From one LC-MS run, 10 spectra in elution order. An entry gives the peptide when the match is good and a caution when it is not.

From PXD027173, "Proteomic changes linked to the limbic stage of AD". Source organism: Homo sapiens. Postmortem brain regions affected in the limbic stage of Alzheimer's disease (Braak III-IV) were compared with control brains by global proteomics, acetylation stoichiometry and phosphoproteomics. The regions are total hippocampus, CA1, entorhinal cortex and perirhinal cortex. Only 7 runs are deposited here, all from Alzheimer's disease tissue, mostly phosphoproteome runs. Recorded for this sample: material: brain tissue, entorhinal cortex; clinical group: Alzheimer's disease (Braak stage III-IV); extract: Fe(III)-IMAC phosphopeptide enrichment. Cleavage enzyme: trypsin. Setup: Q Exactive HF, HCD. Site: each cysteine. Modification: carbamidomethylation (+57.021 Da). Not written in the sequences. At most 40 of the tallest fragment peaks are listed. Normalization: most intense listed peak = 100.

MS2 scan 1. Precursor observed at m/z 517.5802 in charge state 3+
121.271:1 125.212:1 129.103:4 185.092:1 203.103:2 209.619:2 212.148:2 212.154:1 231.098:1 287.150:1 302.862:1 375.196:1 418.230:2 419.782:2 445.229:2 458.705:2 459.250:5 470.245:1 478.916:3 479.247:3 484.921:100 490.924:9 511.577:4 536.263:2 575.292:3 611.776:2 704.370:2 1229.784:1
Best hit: FRYS[Phospho]GRTQAQTR
Estimated confidence: probable, 90%
Calculated monoisotopic mass: 1549.7151 Da; Share of listed intensity explained: 73%; Cleavages seen: 2 of 11; Observed mass: 1549.719 Da
Fragment annotation:
484.921  p-98^3
459.250  y8^2
511.577  p-18^3
575.292  y10-98^2
536.263  b4-98
704.370  y6
375.196  b6-98^2
287.150  b2-17

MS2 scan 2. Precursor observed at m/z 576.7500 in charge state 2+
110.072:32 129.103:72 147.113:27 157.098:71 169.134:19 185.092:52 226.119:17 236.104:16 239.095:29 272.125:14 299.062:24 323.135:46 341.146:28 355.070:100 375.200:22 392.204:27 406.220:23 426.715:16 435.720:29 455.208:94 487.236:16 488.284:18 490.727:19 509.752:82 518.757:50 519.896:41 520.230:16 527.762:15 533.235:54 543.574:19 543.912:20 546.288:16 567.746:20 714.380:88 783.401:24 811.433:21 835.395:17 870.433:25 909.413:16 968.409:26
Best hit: SPSS[Phospho]PELNNK
Estimated confidence: secure, 99%
Calculated monoisotopic mass: 1151.4860 Da; Share of listed intensity explained: 45%; Cleavages seen: 7 of 9; Observed mass: 1151.485 Da
Fragment annotation:
714.380  y6
129.103  y1-18
157.098  a2
533.235  y9^2
185.092  b2
435.720  y8-98^2
341.146  b4-98
392.204  y7-98^2
147.113  y1
968.409  y8
870.433  y8-98
783.401  y7-98
375.200  y3
567.746  p-18^2
488.284  y4
527.762  p-98^2
272.125  b3

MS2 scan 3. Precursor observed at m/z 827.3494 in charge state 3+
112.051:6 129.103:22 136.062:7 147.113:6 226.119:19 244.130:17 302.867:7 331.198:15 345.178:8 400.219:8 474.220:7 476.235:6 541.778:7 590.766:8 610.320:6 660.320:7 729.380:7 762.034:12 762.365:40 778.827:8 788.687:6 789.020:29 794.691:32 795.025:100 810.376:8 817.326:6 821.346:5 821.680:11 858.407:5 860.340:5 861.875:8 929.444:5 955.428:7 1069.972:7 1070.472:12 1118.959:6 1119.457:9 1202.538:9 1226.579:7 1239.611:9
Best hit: DKTESVTSGPMS[Phospho]PEGSPSKS[Phospho]PSK
Estimated confidence: favoured, 70%
Next best: DKTESVTS[Phospho]GPMSPEGSPSKS[Phospho]PSK, outside chance, 15%
These differ only in where the modification sits.
Observed mass: 2479.026 Da
Fragment annotation, assuming the first:
794.691  p-98^3
129.103  y1-18
226.119  b2-18
244.130  b2
331.198  y3
1070.472  y21-98^2 isotope
821.680  p-17^3
1119.457  y21^2 isotope
1202.538  b12-98
810.376  y7
590.766  y11^2
861.875  y17-98^2
345.178  b3
400.219  y4-98
660.320  b6
474.220  b4
1069.972  y21-98^2
541.778  y11-98^2
147.113  y1
1118.959  y21^2
860.340  y16^2
821.346  p-18^3

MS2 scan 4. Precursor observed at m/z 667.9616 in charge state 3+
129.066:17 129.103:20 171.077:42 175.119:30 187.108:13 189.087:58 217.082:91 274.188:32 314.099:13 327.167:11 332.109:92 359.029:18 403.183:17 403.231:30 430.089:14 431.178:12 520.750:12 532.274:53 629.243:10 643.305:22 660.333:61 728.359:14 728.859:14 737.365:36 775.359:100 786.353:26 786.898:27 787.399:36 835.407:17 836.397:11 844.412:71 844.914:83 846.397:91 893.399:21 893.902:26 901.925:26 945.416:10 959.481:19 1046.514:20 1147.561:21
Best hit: TDDVS[Phospho]EKTSLADQEEVR
Estimated confidence: probable, 95%
Calculated monoisotopic mass: 2000.8576 Da; Share of listed intensity explained: 85%; Cleavages seen: 13 of 16; Observed mass: 2000.863 Da
Fragment annotation:
775.359  y6
332.109  b3
217.082  b2
846.397  y7
844.914  y15-98^2 isotope
844.412  y15-98^2
660.333  y5
189.087  a2
532.274  y4
737.365  y13-98^2
787.399  y14-98^2 isotope
274.188  y2
403.231  y3
175.119  y1
786.898  y14-98^2
893.902  y15^2 isotope
786.353  y13^2
901.925  y16-98^2
643.305  y5-17
893.399  y15^2
1147.561  y10
1046.514  y9
959.481  y8
403.183  a4
314.099  b3-18
431.178  b4
945.416  b9-98
629.243  b6-98

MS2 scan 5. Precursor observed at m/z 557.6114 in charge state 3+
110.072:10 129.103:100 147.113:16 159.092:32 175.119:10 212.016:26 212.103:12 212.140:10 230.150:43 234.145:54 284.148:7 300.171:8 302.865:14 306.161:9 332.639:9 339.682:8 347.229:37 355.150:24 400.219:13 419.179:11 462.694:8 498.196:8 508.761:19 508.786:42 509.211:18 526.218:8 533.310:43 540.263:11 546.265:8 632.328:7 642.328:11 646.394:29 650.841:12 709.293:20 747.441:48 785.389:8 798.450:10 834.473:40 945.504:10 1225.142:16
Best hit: TKTS[Phospho]PNQSTLWISK
Estimated confidence: probable, 85%
Next best: TKT[Phospho]SPNQSTLWISK, outside chance, 10%
These differ only in where the modification sits.
Calculated monoisotopic mass: 1669.8077 Da; Share of listed intensity explained: 70%; Cleavages seen: 11 of 13; Observed mass: 1669.812 Da
Fragment annotation, assuming the first:
129.103  y1-18
234.145  y2
747.441  y6
230.150  b2
533.310  y4
834.473  y7
347.229  y3
159.092  W immonium
646.394  y5
355.150  b6^2
709.293  b6
147.113  y1
400.219  b4-98
212.103  PN internal
419.179  b7^2
212.140  b2-18
945.504  y8-17
306.161  b6-98^2
785.389  y13^2
462.694  b8^2
498.196  b4
300.171  LW internal

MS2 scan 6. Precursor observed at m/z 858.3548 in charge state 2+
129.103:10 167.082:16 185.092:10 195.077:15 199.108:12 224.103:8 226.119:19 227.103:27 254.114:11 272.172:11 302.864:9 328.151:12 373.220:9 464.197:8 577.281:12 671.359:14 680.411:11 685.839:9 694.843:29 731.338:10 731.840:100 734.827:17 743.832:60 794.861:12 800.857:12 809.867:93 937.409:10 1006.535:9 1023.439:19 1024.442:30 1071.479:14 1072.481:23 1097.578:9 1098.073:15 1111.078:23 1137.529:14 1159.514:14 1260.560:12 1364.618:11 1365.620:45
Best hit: S[Phospho]SPPMLSADDAEYPR
Estimated confidence: uncertain, 55%
Next best: SS[Phospho]PPMLSADDAEYPR, outside chance, 35%
These differ only in where the modification sits.
Observed mass: 1714.695 Da
Fragment annotation, assuming the first:
1023.439  y9
1364.618  y12
272.172  y2
254.114  b3-98
731.338  y13^2

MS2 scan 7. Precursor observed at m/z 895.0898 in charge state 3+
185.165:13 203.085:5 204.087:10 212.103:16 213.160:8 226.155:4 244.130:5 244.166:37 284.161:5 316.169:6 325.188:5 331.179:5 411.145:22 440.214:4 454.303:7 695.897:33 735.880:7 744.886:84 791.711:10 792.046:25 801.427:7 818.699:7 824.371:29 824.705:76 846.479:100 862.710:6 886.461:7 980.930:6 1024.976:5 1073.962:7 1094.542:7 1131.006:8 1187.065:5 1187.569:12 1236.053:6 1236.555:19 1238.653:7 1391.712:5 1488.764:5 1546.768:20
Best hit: IVPNIDAGSIISDTERSDDGKES[Phospho]GK
Estimated confidence: outside chance, 25%
Next best: IVPNIDAGSIIS[Phospho]DTERSDDGKESGK, outside chance, 10%; IVPNIDAGSIISDTERS[Phospho]DDGKESGK, outside chance, 10%; IVPNIDAGS[Phospho]IISDTERSDDGKESGK, outside chance, 10%
These differ only in where the modification sits.
Observed mass: 2682.248 Da
Fragment annotation, assuming the first:
824.705  y23^3 isotope
824.371  y23^3
185.165  a2
1187.569  y23-98^2 isotope
213.160  b2
1073.962  y20^2
1236.053  y23^2
980.930  y18^2
1187.065  y23-98^2
1024.976  y20-98^2

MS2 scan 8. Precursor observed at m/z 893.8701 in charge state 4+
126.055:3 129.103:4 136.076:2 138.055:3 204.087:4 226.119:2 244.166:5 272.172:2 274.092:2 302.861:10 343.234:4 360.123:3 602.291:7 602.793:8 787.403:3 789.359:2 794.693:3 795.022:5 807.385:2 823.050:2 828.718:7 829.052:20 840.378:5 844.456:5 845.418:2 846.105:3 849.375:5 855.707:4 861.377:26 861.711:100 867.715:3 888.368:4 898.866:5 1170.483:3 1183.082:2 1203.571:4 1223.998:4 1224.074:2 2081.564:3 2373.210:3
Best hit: GAPSQDDESGGIEDS[Phospho]PDRGACSTPDM[Oxidation]PQFEPVK
Estimated confidence: outside chance, 30%
Next best: GAPSQDDESGGIEDSPDRGACST[Phospho]PDM[Oxidation]PQFEPVK, outside chance, 5%; GAPS[Phospho]QDDESGGIEDSPDRGACSTPDM[Oxidation]PQFEPVK, outside chance, 5%; GAPSQDDES[Phospho]GGIEDSPDRGACSTPDM[Oxidation]PQFEPVK, outside chance, 5%
These differ only in where the modification sits.
Observed mass: 3571.451 Da
Fragment annotation, assuming the first:
602.793  y10^2 isotope
602.291  y10^2
844.456  y7
840.378  y15^2
129.103  y1-18
1203.571  y10
343.234  y3
226.119  b3

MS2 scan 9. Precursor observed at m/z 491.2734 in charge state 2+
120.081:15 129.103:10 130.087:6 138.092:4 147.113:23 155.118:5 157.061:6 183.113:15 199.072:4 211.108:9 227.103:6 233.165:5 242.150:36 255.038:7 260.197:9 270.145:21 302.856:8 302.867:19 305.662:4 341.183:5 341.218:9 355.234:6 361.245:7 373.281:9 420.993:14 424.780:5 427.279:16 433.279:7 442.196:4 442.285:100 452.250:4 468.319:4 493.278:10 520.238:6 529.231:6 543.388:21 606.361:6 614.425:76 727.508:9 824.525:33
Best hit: SS[Phospho]IAGLLLK
Estimated confidence: uncertain, 50%
Next best: S[Phospho]SIAGLLLK, uncertain, 50%
These differ only in where the modification sits.
Observed mass: 980.532 Da
Fragment annotation, assuming the first:
442.285  p-98^2
614.425  y6
242.150  IAG internal
147.113  y1
543.388  y5
270.145  b3-98
129.103  y1-18
373.281  y3
260.197  y2
727.508  y7
255.038  b2
355.234  IAGL internal
157.061  b2-98
130.087  y1-17
341.183  b4-98

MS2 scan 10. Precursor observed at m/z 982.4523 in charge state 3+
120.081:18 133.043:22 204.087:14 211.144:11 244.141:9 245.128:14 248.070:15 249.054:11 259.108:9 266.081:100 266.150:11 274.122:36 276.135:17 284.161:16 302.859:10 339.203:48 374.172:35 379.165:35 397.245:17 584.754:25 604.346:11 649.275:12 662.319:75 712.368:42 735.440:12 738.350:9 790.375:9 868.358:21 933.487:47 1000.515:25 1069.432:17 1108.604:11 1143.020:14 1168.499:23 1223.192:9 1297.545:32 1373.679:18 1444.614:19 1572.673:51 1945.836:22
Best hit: RSSAGS[Phospho]LESNVEFQPFEPLQPSVLCS
Estimated confidence: uncertain, 40%
Next best: RSS[Phospho]AGSLESNVEFQPFEPLQPSVLCS, outside chance, 35%; RS[Phospho]SAGSLESNVEFQPFEPLQPSVLCS, outside chance, 10%
These differ only in where the modification sits.
Observed mass: 2944.335 Da
Fragment annotation, assuming the first:
266.081  y2
662.319  y6
1572.673  b14
339.203  PLQ internal
712.368  PFEPLQ internal
274.122  LC internal
374.172  PFE internal
379.165  y3
1297.545  b12
1000.515  y9
584.754  b11^2
1168.499  b11
133.043  C(cam) immonium
1945.836  b17
868.358  b8
1444.614  b13
120.081  F immonium
1373.679  y12
397.245  PSVL internal
1069.432  b10
276.135  FQ internal
284.161  PSV internal
248.070  y2-18
245.128  PF internal
649.275  b12^2
266.150  PSV-18 internal
211.144  PL internal
244.141  b2
790.375  y7